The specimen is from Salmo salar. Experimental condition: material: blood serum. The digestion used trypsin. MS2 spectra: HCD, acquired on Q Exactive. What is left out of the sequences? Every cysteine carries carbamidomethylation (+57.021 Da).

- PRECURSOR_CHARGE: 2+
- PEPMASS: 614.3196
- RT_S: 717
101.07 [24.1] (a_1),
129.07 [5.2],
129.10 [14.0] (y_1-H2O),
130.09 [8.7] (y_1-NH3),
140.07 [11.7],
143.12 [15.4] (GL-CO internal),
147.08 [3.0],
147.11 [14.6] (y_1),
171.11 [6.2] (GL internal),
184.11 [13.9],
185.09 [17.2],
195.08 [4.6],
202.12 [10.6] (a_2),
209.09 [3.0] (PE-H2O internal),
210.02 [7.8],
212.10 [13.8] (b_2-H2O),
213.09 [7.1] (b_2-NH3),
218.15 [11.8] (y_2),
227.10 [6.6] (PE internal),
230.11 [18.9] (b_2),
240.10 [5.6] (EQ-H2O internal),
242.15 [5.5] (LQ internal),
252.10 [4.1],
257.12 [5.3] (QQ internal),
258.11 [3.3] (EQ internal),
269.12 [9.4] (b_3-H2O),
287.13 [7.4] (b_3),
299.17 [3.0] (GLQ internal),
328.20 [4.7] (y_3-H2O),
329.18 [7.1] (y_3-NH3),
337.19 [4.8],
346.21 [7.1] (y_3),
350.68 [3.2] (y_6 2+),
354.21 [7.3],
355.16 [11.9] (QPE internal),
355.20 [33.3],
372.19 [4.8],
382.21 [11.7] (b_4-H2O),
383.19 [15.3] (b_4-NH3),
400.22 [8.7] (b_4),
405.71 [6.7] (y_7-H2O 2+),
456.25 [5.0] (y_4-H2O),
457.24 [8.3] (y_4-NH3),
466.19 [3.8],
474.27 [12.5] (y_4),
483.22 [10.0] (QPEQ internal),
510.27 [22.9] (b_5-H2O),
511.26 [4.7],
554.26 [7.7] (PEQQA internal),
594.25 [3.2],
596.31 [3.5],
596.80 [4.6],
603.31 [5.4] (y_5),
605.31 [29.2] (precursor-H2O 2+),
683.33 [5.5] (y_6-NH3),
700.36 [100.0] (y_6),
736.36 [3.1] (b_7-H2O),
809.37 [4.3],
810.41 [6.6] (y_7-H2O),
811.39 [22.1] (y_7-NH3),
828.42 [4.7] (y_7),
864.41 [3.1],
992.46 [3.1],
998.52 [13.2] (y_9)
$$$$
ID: QTGLQPEQQAK
Reliability: very high
Modified residues: none | Molecular formula: C51H86N16O19 | Monoisotopic mass: 1226.6255 Da | Explained intensity: 78% | Bonds covered: 9 of 10 | Protein: Venom factor isoform X1 (LOC106592053, A0ABM3DZ83) | Order not fixed by the main ion series: Q1-T2